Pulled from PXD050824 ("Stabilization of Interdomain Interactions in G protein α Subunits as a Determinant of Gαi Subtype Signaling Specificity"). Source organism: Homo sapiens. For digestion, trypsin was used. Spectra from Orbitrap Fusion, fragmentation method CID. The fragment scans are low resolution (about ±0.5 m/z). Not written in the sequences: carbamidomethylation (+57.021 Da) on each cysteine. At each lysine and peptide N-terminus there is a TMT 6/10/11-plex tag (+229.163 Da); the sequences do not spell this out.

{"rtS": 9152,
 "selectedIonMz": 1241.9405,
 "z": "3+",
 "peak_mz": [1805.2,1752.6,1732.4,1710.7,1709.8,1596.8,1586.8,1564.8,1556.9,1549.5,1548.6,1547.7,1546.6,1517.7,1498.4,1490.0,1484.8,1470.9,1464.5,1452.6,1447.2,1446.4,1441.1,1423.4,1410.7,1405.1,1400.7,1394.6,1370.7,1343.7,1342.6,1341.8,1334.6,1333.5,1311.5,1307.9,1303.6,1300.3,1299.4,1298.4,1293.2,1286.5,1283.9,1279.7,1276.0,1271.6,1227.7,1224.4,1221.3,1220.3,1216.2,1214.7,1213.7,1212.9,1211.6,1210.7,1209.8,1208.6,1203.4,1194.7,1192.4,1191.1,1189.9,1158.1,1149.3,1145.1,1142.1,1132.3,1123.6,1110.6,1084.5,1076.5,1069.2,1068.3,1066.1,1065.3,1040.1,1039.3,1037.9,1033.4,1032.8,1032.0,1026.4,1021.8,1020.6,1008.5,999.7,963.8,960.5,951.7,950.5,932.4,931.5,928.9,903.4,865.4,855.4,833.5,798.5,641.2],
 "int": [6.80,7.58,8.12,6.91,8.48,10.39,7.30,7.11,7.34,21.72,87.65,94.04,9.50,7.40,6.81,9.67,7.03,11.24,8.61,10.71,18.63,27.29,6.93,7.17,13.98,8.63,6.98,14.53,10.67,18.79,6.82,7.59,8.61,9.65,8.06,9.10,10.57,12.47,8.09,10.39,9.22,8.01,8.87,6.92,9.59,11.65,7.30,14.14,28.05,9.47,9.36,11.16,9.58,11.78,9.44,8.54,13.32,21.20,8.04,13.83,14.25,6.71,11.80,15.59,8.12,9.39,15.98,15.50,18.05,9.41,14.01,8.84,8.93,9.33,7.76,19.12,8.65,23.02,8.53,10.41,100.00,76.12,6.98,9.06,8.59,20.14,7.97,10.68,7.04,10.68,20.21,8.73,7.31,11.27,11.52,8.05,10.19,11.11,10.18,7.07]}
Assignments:
950.5	y9
1490.0	y14
1805.2	y17
903.4	y17^2
1008.5	y19^2
1065.3	y20^2
1464.5	y27^2
960.5	b6
1123.6	b7
1194.7	b8
1410.7	b10
1709.8	b13
1710.7	b13 M+1
Assignment: SGMYEYYASEGQNPLPFALAELIDNSLSATSR [0.90]
Mods: only the fixed ones | Chemical formula: C162[13C]4H252N39[15N]O55S | Error: +0.5 ppm | Matched intensity: 12% | Bonds covered: 10 of 31 | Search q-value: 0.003 | Species: Homo sapiens | Stretches of unproven order: S1-E5, S9-E10, G11-Q12, P14-L15, P16-A18, L19-I23, D24-R32